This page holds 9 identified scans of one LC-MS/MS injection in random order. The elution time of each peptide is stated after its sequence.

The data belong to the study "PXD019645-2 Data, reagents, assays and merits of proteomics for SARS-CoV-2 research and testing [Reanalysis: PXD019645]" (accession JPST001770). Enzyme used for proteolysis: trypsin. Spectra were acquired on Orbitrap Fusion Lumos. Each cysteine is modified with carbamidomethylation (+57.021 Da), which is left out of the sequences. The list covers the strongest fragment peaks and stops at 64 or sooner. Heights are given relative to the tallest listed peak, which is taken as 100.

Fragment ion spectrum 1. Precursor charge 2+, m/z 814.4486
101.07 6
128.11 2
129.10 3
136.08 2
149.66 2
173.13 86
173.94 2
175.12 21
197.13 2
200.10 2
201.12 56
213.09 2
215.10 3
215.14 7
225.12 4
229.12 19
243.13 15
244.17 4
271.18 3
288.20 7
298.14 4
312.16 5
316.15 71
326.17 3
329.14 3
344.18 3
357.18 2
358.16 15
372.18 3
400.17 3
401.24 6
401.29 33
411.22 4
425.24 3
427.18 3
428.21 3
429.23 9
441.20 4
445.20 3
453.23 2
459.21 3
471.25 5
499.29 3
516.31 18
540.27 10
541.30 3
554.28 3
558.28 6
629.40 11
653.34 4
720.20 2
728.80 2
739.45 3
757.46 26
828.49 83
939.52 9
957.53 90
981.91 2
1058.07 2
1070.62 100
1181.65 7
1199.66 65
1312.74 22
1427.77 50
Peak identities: y1 +R = 175.12 | y2 +L = 288.20 | y3 +I = 401.29 | y4 +D = 516.31 | y5 +I = 629.40 | y6 +Q = 757.46 | y7 +A = 828.49 | y8 +E = 957.53 | y9 +L = 1070.62 | y10 +E = 1199.66 | y11 +L = 1312.74 | y12 +D = 1427.77 | b2 +TV = 201.12 | b3 +D = 316.15 | b4 +L = 429.23 | b5 +E = 558.28 | y2-NH3 = 271.18 | y6-H2O = 739.45 | y8-H2O = 939.52 | y10-H2O = 1181.65 | b3-H2O = 298.14 | b4-H2O = 411.22 | b5-H2O = 540.27 | b6-H2O = 653.34 | a2 = 173.13 | a4 = 401.24 | AQ internal = 200.10 | VD internal = 215.10 | LE-CO internal = 215.14 | LE-H2O internal = 225.12 | DL internal = 229.12 | LE internal = 243.13 | EAQ internal = 329.14 | QID internal = 357.18 | DLE internal = 358.16 | ELE internal = 372.18 | AQID internal = 428.21 | DLEL internal = 471.25 | Q immonium = 101.07
Candidate: TVDLELEAQIDILR, very strong
Recorded at 15.5 min

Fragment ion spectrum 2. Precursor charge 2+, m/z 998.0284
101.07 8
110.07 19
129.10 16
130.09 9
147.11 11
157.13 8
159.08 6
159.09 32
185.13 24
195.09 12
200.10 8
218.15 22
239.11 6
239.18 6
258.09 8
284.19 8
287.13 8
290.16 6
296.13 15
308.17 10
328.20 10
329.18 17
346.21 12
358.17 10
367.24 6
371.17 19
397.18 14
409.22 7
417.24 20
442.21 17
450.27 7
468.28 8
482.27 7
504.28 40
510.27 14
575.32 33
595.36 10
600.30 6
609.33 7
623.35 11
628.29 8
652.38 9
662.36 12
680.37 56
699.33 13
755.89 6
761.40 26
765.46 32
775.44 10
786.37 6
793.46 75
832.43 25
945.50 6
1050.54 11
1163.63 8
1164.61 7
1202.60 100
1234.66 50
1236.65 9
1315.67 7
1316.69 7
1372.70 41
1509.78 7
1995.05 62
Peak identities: y1 +K = 147.11 | y2 +A = 218.15 | y3 +Q = 346.21 | y4 +A = 417.24 | y5 +S = 504.28 | y6 +A = 575.32 | y7 +W = 761.40 | y8 +A = 832.43 | y11 +PCL = 1202.60 | y12 +L = 1315.67 | y13 +G = 1372.70 | b2 +LA = 185.13 | b3 +V = 284.19 | b6 +TTH = 623.35 | b7 +G = 680.37 | b8 +L = 793.46 | b10 +PC = 1050.54 | b11 +L = 1163.63 | b12 +A = 1234.66 | y1-H2O = 129.10 | y1-NH3 = 130.09 | y3-H2O = 328.20 | y3-NH3 = 329.18 | b4-H2O = 367.24 | b5-H2O = 468.28 | b7-H2O = 662.36 | b8-H2O = 775.44 | a2 = 157.13 | a6 = 595.36 | a7 = 652.38 | a8 = 765.46 | precursor = 1995.05 | AS internal = 159.08 | HG internal = 195.09 | AQ internal = 200.10 | TH internal = 239.11 | PC internal = 258.09 | SAQ internal = 287.13 | THG internal = 296.13 | HGL internal = 308.17 | ASAQ internal = 358.17 | LPC internal = 371.17 | TTHG internal = 397.18 | THGL internal = 409.22 | PCLA internal = 442.21 | PCLAW internal = 628.29 | PCLAWA internal = 699.33 | Q immonium = 101.07 | H immonium = 110.07 | W immonium = 159.09
Candidate: LAVTTHGLPCLAWASAQAK, very strong
Recorded at 11.9 min

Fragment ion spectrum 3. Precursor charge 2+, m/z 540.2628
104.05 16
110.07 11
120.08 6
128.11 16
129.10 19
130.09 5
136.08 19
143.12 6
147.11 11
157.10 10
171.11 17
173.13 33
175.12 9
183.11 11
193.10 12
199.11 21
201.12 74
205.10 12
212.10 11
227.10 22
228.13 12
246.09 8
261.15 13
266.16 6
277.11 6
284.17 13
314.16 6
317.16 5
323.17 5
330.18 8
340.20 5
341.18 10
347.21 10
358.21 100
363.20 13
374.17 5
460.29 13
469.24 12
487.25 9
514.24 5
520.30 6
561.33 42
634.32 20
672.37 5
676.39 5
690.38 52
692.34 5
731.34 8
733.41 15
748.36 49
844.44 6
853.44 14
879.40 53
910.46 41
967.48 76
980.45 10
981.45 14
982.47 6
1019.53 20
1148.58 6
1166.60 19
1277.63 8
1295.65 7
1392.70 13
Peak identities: y1 +K = 147.11 | y2 +N = 261.15 | y3 +P = 358.21 | y4 +E = 487.25 | y5 +F = 634.32 | y6 +N = 748.36 | y7 +M = 879.40 | y8 +T = 980.45 | b2 +VT = 201.12 | y1-H2O = 129.10 | y1-NH3 = 130.09 | y3-H2O = 340.20 | y3-NH3 = 341.18 | y4-H2O = 469.24 | y6-NH3 = 731.34 | b2-H2O = 183.11 | b3-H2O = 314.16 | a2 = 173.13 | EP-CO internal = 199.11 | PN internal = 212.10 | EP internal = 227.10 | MN internal = 246.09 | FEP internal = 374.17 | M immonium = 104.05 | F immonium = 120.08
Candidate: VTMNFEPNK, very strong
Looks chimeric with: DLPEFGTQGGVHVHK/3 at m/z 540.94, with y2 = 284.17 | y4 = 520.30 | y6 = 676.39 | y7 = 733.41 | y10 = 1019.53 | y11 = 1166.60 | y12 = 1295.65 | y13 = 1392.70
Recorded at 7.6 min

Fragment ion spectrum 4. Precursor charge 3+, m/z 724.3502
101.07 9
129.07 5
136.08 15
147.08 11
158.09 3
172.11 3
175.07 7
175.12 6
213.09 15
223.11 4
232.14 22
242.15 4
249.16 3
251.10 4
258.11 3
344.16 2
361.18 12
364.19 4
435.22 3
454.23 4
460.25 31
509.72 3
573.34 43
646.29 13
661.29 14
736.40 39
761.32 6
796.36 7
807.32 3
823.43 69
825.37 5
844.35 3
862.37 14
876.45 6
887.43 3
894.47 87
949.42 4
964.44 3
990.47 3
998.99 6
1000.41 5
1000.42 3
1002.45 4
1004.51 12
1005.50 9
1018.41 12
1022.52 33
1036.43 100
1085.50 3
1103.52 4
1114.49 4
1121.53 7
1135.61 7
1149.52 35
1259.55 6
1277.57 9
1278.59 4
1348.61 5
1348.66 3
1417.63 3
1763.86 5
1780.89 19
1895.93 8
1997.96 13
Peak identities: y1 +R = 175.12 | y2 +G = 232.14 | y3 +E = 361.18 | y4 +V = 460.25 | y5 +L = 573.34 | y6 +Y = 736.40 | y7 +S = 823.43 | y8 +A = 894.47 | y9 +Q = 1022.52 | y10 +I = 1135.61 | y15 = 1780.89 | y16 +D = 1895.93 | y17 2+ +T = 998.99 | b2 +SS = 175.07 | b6 = 661.29 | b9 +YPD = 1036.43 | b10 +I = 1149.52 | b11 +Q = 1277.57 | b12 +A = 1348.61 | y1-NH3 = 158.09 | y3-NH3 = 344.16 | y8-H2O = 876.45 | y9-H2O = 1004.51 | y9-NH3 = 1005.50 | y15-NH3 = 1763.86 | y17-NH3 2+ = 990.47 | b3-H2O = 258.11 | b7-NH3 = 807.32 | b9-H2O 2+ = 509.72 | b11-H2O = 1259.55 | b13-H2O = 1417.63 | a2 = 147.08 | PD internal = 213.09 | SY-CO internal = 223.11 | IQ internal = 242.15 | SY internal = 251.10 | SYL internal = 364.19 | ASYL internal = 435.22 | PDIQ internal = 454.23 | Q immonium = 101.07 | Y immonium = 136.08
Candidate: SSTDNRYPDIQASYLVEGR, very strong
Recorded at 10.3 min

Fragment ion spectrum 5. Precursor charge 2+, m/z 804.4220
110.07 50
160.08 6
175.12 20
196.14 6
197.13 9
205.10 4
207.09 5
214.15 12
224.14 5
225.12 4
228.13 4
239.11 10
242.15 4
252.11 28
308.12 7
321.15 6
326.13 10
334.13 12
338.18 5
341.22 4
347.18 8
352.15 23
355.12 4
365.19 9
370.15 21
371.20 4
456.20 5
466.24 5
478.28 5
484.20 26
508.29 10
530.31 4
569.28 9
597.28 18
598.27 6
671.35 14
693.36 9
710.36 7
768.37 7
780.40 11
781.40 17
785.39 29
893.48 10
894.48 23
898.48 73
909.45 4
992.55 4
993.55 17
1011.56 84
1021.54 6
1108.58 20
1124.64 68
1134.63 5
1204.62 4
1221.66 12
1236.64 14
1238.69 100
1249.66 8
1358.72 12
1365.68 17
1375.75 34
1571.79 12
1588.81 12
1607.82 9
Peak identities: y1 +R = 175.12 | y2 +Y = 338.18 | y4 +GL = 508.29 | y5 +Y = 671.35 | y6 +N = 785.39 | y7 +L = 898.48 | y8 +L = 1011.56 | y9 +L = 1124.64 | y10 +N = 1238.69 | y11 +H = 1375.75 | b3 +MTH = 370.15 | b4 +N = 484.20 | b5 +L = 597.28 | b6 +L = 710.36 | y2-NH3 = 321.15 | y6-NH3 = 768.37 | y10-NH3 = 1221.66 | y11-NH3 = 1358.72 | a2 = 205.10 | a4 = 456.20 | a5 = 569.28 | precursor = 1607.82 | NL internal = 228.13 | TH internal = 239.11 | HN internal = 252.11 | NLL internal = 341.22 | HNL internal = 365.19 | HNLL internal = 478.28 | H immonium = 110.07
Candidate: MTHNLLLNYGLYR, very strong
Recorded at 11.2 min

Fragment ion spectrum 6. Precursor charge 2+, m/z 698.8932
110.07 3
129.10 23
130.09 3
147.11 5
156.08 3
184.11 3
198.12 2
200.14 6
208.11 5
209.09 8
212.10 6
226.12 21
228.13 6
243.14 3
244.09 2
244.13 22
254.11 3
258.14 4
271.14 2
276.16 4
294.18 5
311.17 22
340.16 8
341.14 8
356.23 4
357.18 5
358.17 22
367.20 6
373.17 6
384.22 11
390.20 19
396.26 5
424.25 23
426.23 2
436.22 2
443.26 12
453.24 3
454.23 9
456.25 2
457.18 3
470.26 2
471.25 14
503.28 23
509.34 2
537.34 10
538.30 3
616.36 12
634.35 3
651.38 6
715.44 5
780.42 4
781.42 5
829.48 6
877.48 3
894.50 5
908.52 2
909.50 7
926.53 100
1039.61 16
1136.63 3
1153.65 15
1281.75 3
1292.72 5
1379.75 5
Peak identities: y1 +K = 147.11 | y2 +E = 276.16 | y3 +N = 390.20 | y4 +I = 503.28 | y5 +I = 616.36 | y6 +V = 715.44 | y7 +N = 829.48 | y8 +P = 926.53 | y9 +L = 1039.61 | y10 +N = 1153.65 | y11 +K = 1281.75 | b2 +DK = 244.13 | b3 +N = 358.17 | b4 +L = 471.25 | b7 +PNV = 781.42 | b8 +I = 894.50 | y1-H2O = 129.10 | y1-NH3 = 130.09 | y2-H2O = 258.14 | y3-NH3 = 373.17 | y8-H2O = 908.52 | y8-NH3 = 909.50 | y10-NH3 = 1136.63 | b2-H2O = 226.12 | b3-H2O = 340.16 | b3-NH3 = 341.14 | b4-H2O = 453.24 | b4-NH3 = 454.23 | b8-NH3 = 877.48 | a4 = 443.26 | PN-CO internal = 184.11 | NL-CO internal = 200.14 | PN internal = 212.10 | NL internal = 228.13 | NE internal = 244.09 | PNV internal = 311.17 | KNL internal = 356.23 | INE internal = 357.18 | LPNV internal = 424.25 | IINE internal = 470.26 | PNVII internal = 537.34 | PNVIIN internal = 651.38
Candidate: DKNLPNVIINEK, very strong
Recorded at 8.7 min

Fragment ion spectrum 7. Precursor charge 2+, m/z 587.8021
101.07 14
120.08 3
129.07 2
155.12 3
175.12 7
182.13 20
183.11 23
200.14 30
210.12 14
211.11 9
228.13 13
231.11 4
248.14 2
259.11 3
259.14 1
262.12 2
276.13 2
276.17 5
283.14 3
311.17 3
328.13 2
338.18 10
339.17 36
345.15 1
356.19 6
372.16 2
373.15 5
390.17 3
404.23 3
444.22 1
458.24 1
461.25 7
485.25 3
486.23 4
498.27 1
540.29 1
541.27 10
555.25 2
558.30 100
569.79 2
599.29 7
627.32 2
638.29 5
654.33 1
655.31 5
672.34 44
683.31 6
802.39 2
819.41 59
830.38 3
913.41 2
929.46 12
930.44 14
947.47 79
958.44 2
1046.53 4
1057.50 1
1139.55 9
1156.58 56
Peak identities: y1 +R = 175.12 | y2 +T = 276.17 | y3 +Q = 404.23 | y4 +G = 461.25 | y5 +P = 558.30 | y6 +N = 672.34 | y7 +F = 819.41 | y8 +Q = 947.47 | y9 +V = 1046.53 | b2 +QV = 228.13 | b3 +Q = 356.19 | y2-NH3 = 259.14 | y4-NH3 = 444.22 | y5-H2O = 540.29 | y5-NH3 = 541.27 | y6-H2O = 654.33 | y6-NH3 = 655.31 | y7-NH3 = 802.39 | y8-H2O = 929.46 | y8-NH3 = 930.44 | b2-H2O = 210.12 | b2-NH3 = 211.11 | b3-H2O = 338.18 | b3-NH3 = 339.17 | b4-H2O = 485.25 | b4-NH3 = 486.23 | b5-H2O = 599.29 | a1 = 101.07 | a2 = 200.14 | QF-CO internal = 248.14 | FN internal = 262.12 | QF internal = 276.13 | PGQ internal = 283.14 | QFN internal = 390.17 | F immonium = 120.08
Candidate: QVQFNPGQTR, very strong
Recorded at 6.1 min

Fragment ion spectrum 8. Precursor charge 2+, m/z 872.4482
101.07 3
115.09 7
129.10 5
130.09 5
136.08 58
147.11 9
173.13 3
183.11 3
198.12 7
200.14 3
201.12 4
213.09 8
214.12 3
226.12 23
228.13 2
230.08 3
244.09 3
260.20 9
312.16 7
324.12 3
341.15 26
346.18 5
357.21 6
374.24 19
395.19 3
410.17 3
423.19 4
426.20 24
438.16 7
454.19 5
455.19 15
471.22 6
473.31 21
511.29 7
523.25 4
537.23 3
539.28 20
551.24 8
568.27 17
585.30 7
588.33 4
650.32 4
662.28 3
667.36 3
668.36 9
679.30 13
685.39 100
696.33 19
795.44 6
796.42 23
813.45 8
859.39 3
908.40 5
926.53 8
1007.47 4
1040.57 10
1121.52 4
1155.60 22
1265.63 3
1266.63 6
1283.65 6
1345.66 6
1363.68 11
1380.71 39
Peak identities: y1 +K = 147.11 | y2 +L = 260.20 | y3 +N = 374.24 | y4 +V = 473.31 | y5 +D = 588.33 | y6 +P = 685.39 | y7 +Q = 813.45 | y8 +L = 926.53 | y9 +N = 1040.57 | y10 +D = 1155.60 | y11 +Q = 1283.65 | y12 +P = 1380.71 | b2 +LS = 201.12 | y1-H2O = 129.10 | y1-NH3 = 130.09 | y3-NH3 = 357.21 | y6-NH3 = 668.36 | y7-H2O = 795.44 | y7-NH3 = 796.42 | y11-NH3 = 1266.63 | y12-NH3 = 1363.68 | b2-H2O = 183.11 | b3-H2O = 346.18 | a2 = 173.13 | PQ-CO internal = 198.12 | NL-CO internal = 200.14 | PD internal = 213.09 | VN internal = 214.12 | PQ internal = 226.12 | NL internal = 228.13 | DN internal = 230.08 | QD internal = 244.09 | PDV internal = 312.16 | PQD internal = 341.15 | PDVN internal = 426.20 | PQDN internal = 455.19 | QDNL internal = 471.22 | PDVNL internal = 539.28 | PQDNL internal = 568.27 | PQDNLQ internal = 696.33 | Q immonium = 101.07 | Y immonium = 136.08
Candidate: LSYPQDNLQPDVNLK, very strong
Recorded at 11.0 min

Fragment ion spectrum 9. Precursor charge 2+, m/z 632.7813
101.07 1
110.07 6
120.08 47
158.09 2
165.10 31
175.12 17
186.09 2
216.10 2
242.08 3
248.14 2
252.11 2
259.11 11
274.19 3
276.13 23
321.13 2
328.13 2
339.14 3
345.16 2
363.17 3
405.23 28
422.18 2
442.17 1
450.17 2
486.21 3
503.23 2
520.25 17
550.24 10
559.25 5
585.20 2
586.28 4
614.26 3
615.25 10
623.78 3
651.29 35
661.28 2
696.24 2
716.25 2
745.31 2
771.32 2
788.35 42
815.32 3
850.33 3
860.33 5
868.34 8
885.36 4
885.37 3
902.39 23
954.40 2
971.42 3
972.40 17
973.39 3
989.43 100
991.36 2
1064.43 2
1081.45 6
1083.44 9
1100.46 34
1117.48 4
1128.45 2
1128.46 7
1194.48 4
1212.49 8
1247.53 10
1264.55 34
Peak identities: y1 +R = 175.12 | y2 +V = 274.19 | y3 +M = 405.23 | y4 +D = 520.25 | y5 +M = 651.29 | y6 +H = 788.35 | y7 +N = 902.39 | y8 +S = 989.43 | y9 +Q = 1117.48 | y9 2+ = 559.25 | b2 +FQ = 276.13 | b3 +S = 363.17 | b6 +NHM = 745.31 | b7 +D = 860.33 | y1-NH3 = 158.09 | y4-NH3 = 503.23 | y6-NH3 = 771.32 | y7-NH3 = 885.37 | y8-H2O = 971.42 | y8-NH3 = 972.40 | y8-H2O 2+ = 486.21 | y9-NH3 = 1100.46 | y9-H2O 2+ = 550.24 | b2-NH3 = 259.11 | b3-H2O = 345.16 | a2 = 248.14 | precursor-H2O 2+ = 623.78 | precursor = 1264.55 | QS internal = 216.10 | NH internal = 252.11 | SNH-H2O internal = 321.13 | SNH internal = 339.14 | Q immonium = 101.07 | H immonium = 110.07 | F immonium = 120.08
Candidate: FQSNHMDMVR, very strong
Recorded at 5.7 min